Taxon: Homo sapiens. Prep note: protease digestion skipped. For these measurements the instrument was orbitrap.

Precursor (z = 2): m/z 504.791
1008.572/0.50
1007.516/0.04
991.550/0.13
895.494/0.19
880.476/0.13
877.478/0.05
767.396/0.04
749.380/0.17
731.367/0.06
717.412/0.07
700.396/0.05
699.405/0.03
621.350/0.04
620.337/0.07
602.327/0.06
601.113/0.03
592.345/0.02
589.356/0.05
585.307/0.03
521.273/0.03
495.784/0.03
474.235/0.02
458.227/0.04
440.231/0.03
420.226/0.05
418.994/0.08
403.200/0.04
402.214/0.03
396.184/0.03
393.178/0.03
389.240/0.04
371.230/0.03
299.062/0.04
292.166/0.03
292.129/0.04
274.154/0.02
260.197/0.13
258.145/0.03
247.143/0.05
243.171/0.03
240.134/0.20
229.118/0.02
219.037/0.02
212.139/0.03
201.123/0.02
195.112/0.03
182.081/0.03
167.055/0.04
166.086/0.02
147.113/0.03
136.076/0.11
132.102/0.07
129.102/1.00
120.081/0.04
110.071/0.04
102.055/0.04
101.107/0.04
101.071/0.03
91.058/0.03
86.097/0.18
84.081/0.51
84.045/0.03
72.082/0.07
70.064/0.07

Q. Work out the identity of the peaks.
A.
m/z 72.082: V immonium
m/z 84.045: E-H2O immonium
m/z 84.081: K-NH3 immonium
m/z 86.097: L/I immonium
m/z 101.071: Q immonium
m/z 101.107: a1
m/z 102.055: E immonium
m/z 132.102: y1
m/z 136.076: Y immonium
m/z 243.171: y2-NH3
m/z 260.197: y2
m/z 274.154: b2-H2O
m/z 292.166: b2
m/z 371.230: y3-H2O
m/z 389.240: y3
m/z 393.178: int(YQT)
m/z 402.214: b3-H2O
m/z 403.200: b3-NH3
m/z 420.226: b3
m/z 458.227: int(QTVE)
m/z 495.784: precursor-H2O++
m/z 521.273: b4
m/z 589.356: y5
m/z 592.345: a5
m/z 602.327: b5-H2O
m/z 620.337: b5
m/z 699.405: y6-H2O
m/z 700.396: y6-NH3
m/z 717.412: y6
m/z 731.367: b6-H2O
m/z 749.380: b6
m/z 877.478: b7
m/z 880.476: y7
m/z 1008.572: precursor

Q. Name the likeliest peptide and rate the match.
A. KYQTVEKL, 99%

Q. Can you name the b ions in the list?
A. b2, b3, b4, b5, b6 and b7.

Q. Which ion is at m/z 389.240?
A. The annotation at m/z 389.240 is y3, which stands for the last 3 residues (EKL), charge 1+.

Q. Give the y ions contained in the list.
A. y1, y2, y3, y5, y6 and y7.